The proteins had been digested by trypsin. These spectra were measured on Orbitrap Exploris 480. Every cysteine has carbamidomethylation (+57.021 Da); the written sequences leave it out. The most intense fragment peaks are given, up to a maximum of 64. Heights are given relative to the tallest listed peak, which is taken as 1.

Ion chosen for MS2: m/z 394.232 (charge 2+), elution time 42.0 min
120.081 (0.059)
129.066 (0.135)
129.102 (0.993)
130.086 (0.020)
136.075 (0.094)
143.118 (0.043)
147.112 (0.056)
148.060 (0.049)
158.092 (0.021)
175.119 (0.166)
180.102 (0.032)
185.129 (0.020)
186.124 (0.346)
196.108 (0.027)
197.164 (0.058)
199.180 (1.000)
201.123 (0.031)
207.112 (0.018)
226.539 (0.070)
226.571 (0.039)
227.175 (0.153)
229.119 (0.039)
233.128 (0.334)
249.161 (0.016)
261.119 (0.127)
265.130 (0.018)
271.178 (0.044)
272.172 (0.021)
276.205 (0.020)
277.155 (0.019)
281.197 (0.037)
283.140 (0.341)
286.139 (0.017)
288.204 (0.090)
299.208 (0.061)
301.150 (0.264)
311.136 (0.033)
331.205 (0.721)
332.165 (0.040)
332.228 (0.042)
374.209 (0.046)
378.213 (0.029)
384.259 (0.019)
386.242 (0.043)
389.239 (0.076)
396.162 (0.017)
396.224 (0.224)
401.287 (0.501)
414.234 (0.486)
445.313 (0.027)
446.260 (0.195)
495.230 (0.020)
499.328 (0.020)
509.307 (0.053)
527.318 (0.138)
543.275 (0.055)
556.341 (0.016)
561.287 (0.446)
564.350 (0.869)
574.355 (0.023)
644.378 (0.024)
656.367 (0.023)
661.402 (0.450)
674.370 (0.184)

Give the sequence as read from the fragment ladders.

The uncharged mass of the precursor at m/z 394.232 (2+) is 786.449 Da.

For the y series, read from the C-terminus and start from water plus a proton (19.018):
y1 148.060: +129.042 = E
y3 389.239: +241.179 = a gap consistent with K + L/I
y4 446.260: +57.021 = G
y5 561.287: +115.027 = D
y6 674.370: +113.083 = L/I
From the final y ion to the full peptide (MH+): 113.09 = L/I

b series (read from the N-terminus; start 1.007, a proton):
b2 227.175: +226.168 = a gap consistent with L/I + L/I
b 527.318: +300.143 = an open gap
From the final b ion to the whole peptide (MH+ minus water): 242.13 = a gap consistent with E + L/I, or K + N

Across the two ladders, b 527.318 to the complement of y 389.239: 128.09 = K
Across the two ladders, b 527.318 to the complement of y 148.060: 113.09 = L/I

Record: peptide LLDGKLE, matched; mass 786.449 Da, calculated. The mass differences alone cannot distinguish L from I.

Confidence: 0.99
Identified fragments: 148.060 (y1 +E) | 389.239 (y3 +KL) | 446.260 (y4 +G) | 561.287 (y5 +D) | 674.370 (y6 +L) | 227.175 (b2 +LL) | 527.318 (b5 +DGK) | 543.275 (y5-H2O) | 656.367 (y6-H2O) | 509.307 (b5-H2O) | 199.180 (a2) | 286.139 (int. LDG) | 299.208 (int. GKL) | 301.150 (int. DGK) | 414.234 (int. LDGK)